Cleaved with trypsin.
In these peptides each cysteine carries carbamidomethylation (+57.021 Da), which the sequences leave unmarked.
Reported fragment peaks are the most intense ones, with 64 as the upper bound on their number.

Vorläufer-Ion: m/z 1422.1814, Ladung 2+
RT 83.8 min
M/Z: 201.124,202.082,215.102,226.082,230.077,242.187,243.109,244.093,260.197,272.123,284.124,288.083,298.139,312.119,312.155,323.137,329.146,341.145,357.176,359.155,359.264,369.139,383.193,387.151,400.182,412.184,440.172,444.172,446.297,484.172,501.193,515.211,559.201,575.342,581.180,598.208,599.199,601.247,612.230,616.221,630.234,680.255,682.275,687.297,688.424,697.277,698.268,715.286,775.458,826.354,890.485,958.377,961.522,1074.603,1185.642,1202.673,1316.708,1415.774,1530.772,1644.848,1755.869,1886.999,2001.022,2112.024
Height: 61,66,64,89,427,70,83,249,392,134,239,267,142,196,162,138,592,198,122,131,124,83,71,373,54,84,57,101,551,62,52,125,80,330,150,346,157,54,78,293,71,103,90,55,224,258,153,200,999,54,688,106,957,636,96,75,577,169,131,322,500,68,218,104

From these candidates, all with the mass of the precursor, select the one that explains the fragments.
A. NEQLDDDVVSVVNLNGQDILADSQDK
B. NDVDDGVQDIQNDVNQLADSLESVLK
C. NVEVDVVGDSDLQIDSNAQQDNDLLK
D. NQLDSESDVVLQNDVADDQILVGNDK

The peptide is NDVDDGVQDIQNDVNQLADSLESVLK (B).

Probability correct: 0.99
Assignments: 201.124 SL internal, 202.082 a2, 215.102 DV internal, 230.077 b2, 242.187 y2-H2O, 243.109 QN internal, 244.093 QD internal, 260.197 y2, 272.123 DGV internal, 288.083 DDG internal, 312.119 b3-NH3, 329.146 b3, 357.176 QDI internal, 359.264 y3, 387.151 VDDG internal, 400.182 DGVQ internal, 444.172 b4, 446.297 y4, 559.201 b5, 575.342 y5, 598.208 b6-H2O, 599.199 b6-NH3, 616.221 b6, 687.297 a7, 688.424 y6, 697.277 b7-H2O, 698.268 b7-NH3, 715.286 b7, 775.458 y7, 890.485 y8, 958.377 b9, 961.522 y9, 1074.603 y10, 1185.642 y11-NH3, 1202.673 y11, 1316.708 y12, 1415.774 y13, 1644.848 y15, 1755.869 y16-NH3, 2001.022 y18